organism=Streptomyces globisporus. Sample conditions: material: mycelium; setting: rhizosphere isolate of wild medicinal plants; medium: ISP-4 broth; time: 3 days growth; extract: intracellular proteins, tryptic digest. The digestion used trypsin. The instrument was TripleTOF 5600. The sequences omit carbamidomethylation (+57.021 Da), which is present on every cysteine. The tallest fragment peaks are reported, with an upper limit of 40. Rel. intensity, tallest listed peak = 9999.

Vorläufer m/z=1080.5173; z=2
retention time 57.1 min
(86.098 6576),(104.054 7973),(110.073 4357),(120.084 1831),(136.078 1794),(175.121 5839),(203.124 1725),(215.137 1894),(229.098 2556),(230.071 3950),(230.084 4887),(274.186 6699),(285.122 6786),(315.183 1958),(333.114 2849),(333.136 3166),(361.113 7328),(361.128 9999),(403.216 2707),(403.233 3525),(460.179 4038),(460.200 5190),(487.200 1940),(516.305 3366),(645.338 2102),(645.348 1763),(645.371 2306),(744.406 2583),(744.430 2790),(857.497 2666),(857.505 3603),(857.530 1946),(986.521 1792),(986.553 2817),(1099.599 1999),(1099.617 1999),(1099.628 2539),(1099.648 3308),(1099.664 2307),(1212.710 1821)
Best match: [Carbamyl]-ADMVDDEEILELVELEVR
How sure: high
Mods: carbamylation on the N-terminus | Elemental formula: C91H150N22O36S | Calculated monoisotopic mass: 2159.0304 Da | Bond coverage: 12 of 17 | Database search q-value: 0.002 | Protein match: Elongation factor Tu (tuf, A0ABN8UYK9)
Interpreted peaks:
86.098,imm L/I
104.054,imm M
175.121,y(1)
274.186,y(2)
361.113,b(3)
403.233,y(3)
460.179,b(4)
487.200,internal DEEI
516.305,y(4)
645.348,y(5)
744.430,y(6)
857.505,y(7)
986.553,y(8)
1099.628,y(9)
1212.710,y(10)